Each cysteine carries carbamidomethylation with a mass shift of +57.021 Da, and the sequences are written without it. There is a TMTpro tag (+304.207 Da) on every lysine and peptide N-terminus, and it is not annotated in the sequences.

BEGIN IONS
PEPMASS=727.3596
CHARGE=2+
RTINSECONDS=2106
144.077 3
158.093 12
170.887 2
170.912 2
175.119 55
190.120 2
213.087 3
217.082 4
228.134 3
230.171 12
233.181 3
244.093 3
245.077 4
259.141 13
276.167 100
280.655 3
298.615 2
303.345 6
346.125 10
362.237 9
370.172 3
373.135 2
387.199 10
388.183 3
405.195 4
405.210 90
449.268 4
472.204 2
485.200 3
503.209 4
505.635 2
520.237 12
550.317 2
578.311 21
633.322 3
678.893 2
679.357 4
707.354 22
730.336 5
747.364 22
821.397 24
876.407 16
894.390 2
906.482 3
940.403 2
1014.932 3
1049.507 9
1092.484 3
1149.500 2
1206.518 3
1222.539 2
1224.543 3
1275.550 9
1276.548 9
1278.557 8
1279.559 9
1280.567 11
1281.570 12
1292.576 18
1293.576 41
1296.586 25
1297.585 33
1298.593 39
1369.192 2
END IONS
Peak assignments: 158.093 y1-NH3; 175.119 y1; 217.082 internal SE; 228.134 internal NL; 244.093 internal EN; 245.077 internal DE; 259.141 y2-NH3; 276.167 y2; 346.125 internal SEE; 362.237 b1; 373.135 internal EEN; 387.199 y3-H2O; 388.183 y3-NH3; 405.210 y3; 449.268 b2; 472.204 internal ENLD; 503.209 y4-NH3; 520.237 y4; 550.317 a3; 578.311 b3; 633.322 y5; 679.357 a4; 707.354 b4; 730.336 y6-NH3; 747.364 y6; 821.397 b5; 876.407 y7; 1049.507 b7; 1092.484 y9
Best match: GSEENLDETR
Probability correct: 0.99
PTMs: only the fixed ones
Chemical formula: C52[13C]7H97N15[15N]2O25
Theoretical neutral mass: 1452.7017 Da
Precursor mass error: +2.0 ppm
Matched intensity: 62%
Bond coverage: 9 of 9
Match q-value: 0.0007
Source protein: Alpha-adducin (Add1, Q63028)
Location: 585-594
Neutral mass: 1452.705 Da
Residues the ladder does not order: none

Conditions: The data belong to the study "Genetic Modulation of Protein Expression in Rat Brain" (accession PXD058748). The sample was prepared from Rattus norvegicus. The peptides result from digestion with trypsin. Acquisition details: instrument Orbitrap Fusion, fragmentation HCD.